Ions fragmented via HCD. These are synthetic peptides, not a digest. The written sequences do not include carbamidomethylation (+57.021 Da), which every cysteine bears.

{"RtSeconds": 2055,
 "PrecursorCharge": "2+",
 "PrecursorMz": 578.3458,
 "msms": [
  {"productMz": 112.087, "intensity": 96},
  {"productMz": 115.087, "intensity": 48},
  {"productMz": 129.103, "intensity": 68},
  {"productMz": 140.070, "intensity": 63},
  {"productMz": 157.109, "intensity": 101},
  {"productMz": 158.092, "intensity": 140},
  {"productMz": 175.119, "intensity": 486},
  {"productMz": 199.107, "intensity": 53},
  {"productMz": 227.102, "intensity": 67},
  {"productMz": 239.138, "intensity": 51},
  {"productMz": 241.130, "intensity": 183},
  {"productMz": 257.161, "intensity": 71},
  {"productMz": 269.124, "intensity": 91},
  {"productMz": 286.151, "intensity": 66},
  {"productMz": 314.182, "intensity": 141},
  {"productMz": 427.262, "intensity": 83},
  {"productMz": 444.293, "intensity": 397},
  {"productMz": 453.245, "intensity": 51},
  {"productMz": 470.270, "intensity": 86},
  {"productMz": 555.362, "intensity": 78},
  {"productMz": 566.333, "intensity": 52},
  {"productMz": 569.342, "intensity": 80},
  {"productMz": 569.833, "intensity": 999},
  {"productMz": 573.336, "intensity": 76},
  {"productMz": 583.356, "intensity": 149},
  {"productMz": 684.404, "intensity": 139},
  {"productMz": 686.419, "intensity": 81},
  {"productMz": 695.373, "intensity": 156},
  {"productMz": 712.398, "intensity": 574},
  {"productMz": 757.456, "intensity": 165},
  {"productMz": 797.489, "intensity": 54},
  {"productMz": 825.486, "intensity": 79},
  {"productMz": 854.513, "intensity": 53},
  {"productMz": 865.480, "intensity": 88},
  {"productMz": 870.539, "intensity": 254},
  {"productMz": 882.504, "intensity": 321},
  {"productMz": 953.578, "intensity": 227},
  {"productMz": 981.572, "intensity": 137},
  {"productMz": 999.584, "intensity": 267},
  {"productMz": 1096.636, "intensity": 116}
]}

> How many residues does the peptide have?
Peptide length = 10 residues.

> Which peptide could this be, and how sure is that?
- RELAIEIGVR, 99%

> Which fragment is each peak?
{"y1": 175.119, "y4": 444.293, "y5": 573.336, "y6": 686.419, "y7": 757.456, "y8": 870.539, "y9": 999.584, "b2": 286.151, "b4": 470.270, "b5": 583.356, "b6": 712.398, "b7": 825.486, "b8": 882.504, "b9": 981.572, "y1-H2O": 157.109, "y1-NH3": 158.092, "y2-NH3": 257.161, "y3-NH3": 314.182, "y4-NH3": 427.262, "b2-NH3": 269.124, "b4-NH3": 453.245, "b5-NH3": 566.333, "b6-NH3": 695.373, "b8-NH3": 865.480, "a5": 555.362, "a6": 684.404, "a7": 797.489, "a8": 854.513, "a9": 953.578, "precursor-H2O^2": 569.342, "precursor-NH3^2": 569.833, "Imm-R-NH3": 112.087}

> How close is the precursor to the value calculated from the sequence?
With a calculated m/z of 578.3459, the error comes to -0.1 ppm.